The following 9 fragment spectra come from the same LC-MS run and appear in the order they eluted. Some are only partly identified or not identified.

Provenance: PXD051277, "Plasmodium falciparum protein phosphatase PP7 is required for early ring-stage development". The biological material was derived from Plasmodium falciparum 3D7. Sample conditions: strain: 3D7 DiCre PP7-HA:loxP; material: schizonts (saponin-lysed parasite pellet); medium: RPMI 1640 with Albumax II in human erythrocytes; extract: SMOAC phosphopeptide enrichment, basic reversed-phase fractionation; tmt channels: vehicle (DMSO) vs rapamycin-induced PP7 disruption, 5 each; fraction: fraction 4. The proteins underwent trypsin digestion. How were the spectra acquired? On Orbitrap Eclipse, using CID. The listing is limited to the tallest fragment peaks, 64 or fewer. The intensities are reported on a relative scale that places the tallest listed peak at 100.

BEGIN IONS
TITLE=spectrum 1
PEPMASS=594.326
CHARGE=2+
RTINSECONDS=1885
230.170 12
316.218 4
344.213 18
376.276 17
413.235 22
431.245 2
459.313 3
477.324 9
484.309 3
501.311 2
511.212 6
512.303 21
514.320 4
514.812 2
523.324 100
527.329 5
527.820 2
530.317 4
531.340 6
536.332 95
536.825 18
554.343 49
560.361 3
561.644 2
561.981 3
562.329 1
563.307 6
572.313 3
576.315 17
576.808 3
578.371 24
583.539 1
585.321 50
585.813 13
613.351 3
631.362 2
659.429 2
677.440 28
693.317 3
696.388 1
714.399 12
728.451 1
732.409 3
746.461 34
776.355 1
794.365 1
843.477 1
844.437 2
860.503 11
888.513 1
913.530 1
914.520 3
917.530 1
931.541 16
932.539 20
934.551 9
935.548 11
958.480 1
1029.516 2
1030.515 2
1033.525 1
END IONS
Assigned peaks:
y1 +K[+229.1629] 376.276
y2 +T 477.324
y3 +T 578.371
y2-H2O 459.313
y3-H2O 560.361
b4-H3PO4 512.303
b5-H3PO4 613.351
b5-H2O 693.317
b6-H3PO4 714.399
b6-H2O 794.365
parent-H2O++ 585.321
parent-NH3++ 585.813
tag ion 230.170
Peptide: [+229.1629]-AAAS[+79.9663]TTK[+229.1629]
Confidence: tentative

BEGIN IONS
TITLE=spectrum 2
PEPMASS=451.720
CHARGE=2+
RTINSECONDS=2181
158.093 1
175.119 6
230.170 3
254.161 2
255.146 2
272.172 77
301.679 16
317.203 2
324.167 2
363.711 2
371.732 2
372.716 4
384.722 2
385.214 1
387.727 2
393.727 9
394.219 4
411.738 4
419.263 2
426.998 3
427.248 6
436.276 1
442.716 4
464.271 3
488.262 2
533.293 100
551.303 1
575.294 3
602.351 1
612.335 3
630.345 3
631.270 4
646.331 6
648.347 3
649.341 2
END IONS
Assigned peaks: no assignments
Peptide: no reliable match

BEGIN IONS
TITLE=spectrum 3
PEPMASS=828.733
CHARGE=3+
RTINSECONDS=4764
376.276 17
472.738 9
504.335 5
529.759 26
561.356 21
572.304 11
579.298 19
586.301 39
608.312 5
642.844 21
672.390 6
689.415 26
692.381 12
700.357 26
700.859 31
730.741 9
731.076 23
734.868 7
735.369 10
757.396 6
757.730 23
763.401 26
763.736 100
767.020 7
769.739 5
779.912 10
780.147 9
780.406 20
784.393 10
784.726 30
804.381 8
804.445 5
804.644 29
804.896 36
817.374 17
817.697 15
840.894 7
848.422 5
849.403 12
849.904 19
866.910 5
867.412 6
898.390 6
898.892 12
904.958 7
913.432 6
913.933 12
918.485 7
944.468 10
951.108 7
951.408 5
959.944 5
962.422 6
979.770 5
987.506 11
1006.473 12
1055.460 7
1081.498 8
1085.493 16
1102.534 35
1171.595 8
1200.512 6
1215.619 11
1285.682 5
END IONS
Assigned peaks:
y1 +K[+229.1629] 376.276
y2 +Q 504.335
y3 +G 561.356
y4 +Q 689.415
y5 +D 804.445
y6 +N 918.485
y7 +S[+79.9663] 1085.493
b3 +[+229.1629]-YGE 579.298
b4 +I 692.381
b6 +HD 944.468
b6++ 472.738
b7++ +N 529.759
b8 +L 1171.595
b8++ 586.301
b9++ +L 642.844
y4-NH3 672.390
y7-H3PO4 987.506
Peptide: [+229.1629]-YGEIHDNLLNS[+79.9663]NDQGQK[+229.1629] selected as M+1
Confidence: good
Mods: a TMT 6/10/11-plex tag on the N-terminus, phosphorylation on S11 and a TMT 6/10/11-plex tag on K17; Calculated mass: 2482.1895 Da

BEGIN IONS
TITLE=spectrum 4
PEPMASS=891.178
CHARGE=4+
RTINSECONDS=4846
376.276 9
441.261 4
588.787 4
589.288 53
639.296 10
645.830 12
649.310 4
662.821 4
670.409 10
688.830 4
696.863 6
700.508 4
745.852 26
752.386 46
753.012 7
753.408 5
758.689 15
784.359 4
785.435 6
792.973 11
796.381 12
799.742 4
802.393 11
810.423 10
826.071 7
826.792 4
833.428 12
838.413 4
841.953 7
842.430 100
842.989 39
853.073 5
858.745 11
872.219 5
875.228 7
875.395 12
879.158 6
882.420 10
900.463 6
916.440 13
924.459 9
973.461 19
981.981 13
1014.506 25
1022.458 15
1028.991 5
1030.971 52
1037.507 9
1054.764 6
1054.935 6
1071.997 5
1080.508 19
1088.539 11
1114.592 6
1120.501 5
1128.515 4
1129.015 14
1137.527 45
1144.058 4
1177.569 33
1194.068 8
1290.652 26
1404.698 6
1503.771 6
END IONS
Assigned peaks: no assignments
Peptide: no confident match

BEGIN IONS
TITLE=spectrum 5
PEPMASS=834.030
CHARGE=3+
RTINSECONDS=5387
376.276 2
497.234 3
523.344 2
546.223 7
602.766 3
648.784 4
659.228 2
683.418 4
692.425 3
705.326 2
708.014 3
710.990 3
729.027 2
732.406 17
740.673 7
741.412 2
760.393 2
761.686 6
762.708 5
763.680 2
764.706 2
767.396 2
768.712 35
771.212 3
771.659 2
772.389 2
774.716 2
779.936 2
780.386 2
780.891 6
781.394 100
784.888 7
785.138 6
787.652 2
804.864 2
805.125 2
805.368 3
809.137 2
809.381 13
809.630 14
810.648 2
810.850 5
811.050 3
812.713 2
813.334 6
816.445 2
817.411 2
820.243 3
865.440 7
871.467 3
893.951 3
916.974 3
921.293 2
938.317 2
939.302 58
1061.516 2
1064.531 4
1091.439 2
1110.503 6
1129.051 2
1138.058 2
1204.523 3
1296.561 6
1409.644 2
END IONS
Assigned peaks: no assignments
Peptide: unknown

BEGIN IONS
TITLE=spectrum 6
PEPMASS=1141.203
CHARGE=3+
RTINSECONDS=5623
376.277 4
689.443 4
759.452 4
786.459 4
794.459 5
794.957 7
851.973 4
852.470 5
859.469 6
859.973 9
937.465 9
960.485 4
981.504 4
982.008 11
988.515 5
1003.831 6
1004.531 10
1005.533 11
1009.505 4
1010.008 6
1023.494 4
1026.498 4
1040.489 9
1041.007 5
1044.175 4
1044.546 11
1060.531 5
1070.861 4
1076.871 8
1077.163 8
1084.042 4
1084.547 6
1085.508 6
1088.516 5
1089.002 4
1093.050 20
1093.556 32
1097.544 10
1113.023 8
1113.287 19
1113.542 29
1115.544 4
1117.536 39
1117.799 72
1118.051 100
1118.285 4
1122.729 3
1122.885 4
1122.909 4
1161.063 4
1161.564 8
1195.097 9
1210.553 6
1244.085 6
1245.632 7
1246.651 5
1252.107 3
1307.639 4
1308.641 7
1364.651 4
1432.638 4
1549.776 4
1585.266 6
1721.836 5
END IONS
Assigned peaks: no assignments
Peptide: not identified

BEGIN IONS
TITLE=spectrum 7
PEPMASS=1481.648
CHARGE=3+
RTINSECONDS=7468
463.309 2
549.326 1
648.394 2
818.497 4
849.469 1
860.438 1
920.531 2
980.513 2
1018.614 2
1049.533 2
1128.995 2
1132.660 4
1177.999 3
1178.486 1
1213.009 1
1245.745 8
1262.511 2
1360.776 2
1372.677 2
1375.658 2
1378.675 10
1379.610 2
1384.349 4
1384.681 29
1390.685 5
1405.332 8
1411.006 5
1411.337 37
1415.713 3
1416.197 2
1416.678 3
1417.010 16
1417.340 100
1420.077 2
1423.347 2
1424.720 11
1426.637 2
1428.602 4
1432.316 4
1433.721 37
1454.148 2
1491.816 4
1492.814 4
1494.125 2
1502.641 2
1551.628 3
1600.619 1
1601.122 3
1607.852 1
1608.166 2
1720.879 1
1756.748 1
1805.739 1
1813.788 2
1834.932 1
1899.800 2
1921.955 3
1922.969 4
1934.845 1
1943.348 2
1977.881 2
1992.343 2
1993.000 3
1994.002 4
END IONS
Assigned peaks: no assignments
Peptide: none found

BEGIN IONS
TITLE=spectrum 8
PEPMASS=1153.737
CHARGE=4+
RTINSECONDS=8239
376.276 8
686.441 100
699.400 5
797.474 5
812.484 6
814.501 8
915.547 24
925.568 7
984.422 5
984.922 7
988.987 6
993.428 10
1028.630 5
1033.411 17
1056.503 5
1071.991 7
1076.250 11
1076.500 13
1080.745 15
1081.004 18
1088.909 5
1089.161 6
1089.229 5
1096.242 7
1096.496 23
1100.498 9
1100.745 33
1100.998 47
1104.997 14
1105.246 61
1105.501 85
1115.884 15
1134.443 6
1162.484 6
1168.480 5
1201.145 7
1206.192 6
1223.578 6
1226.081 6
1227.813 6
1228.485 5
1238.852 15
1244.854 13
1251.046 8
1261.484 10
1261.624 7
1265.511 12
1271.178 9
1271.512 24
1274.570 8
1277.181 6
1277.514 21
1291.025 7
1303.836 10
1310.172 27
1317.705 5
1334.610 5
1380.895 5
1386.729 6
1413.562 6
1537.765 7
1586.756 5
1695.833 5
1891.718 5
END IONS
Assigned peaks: no assignments
Peptide: no reliable match

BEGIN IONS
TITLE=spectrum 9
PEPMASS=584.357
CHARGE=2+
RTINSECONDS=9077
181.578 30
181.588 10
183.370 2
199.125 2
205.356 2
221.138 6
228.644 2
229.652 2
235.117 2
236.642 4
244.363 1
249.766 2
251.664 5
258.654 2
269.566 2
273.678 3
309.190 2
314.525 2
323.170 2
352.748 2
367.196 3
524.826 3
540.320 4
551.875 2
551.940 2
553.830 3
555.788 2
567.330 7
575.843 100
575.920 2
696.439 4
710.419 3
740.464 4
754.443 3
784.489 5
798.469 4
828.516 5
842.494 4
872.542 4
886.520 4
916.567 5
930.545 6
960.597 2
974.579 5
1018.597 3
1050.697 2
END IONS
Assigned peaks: no assignments
Peptide: no confident match